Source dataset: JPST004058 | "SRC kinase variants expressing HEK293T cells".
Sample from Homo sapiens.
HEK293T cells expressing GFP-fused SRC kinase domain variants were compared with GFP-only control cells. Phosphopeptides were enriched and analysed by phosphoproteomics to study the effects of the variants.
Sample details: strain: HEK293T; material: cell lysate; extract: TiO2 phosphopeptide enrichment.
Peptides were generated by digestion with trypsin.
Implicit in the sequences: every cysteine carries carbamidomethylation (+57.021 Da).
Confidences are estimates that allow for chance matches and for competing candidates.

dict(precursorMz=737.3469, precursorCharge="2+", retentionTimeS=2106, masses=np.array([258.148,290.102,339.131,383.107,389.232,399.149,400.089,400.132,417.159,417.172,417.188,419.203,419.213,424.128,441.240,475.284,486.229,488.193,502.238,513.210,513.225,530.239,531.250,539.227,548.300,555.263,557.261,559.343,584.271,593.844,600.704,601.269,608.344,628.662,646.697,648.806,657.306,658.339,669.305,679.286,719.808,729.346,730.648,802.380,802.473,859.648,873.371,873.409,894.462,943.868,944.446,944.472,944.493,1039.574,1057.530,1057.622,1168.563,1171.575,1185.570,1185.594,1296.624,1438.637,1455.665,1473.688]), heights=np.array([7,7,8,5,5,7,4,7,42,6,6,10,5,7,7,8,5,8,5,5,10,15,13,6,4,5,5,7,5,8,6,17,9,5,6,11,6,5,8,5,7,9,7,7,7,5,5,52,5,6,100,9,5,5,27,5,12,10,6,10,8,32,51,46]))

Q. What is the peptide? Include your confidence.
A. {"CQQLAAY(+79.97)GILEK": 0.99}

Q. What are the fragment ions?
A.
y2-H2O+	258.15
y3+	389.23
b3-H2O+	399.15
b3-NH3+	400.13
b3+	417.16
b4-NH3+	513.21
b4+	530.24
y5+	559.34
b5+	601.27
y11-NH3++	648.81
y6+	802.38
y7+	873.41
y8+	944.45
y9+	1057.53
y10-NH3+	1168.56
y10+	1185.59
y11-NH3+	1296.62

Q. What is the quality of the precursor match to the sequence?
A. Using the theoretical m/z of 737.3440, one obtains an error of +3.9 ppm.

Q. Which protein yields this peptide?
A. COP9 signalosome complex subunit 4 (COPS4, Q9BT78), residues 255 to 266.

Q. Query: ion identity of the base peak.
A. The identity of the m/z 944.446 peak is y8+: the last 8 residues (AAYGILEK), charge 1+.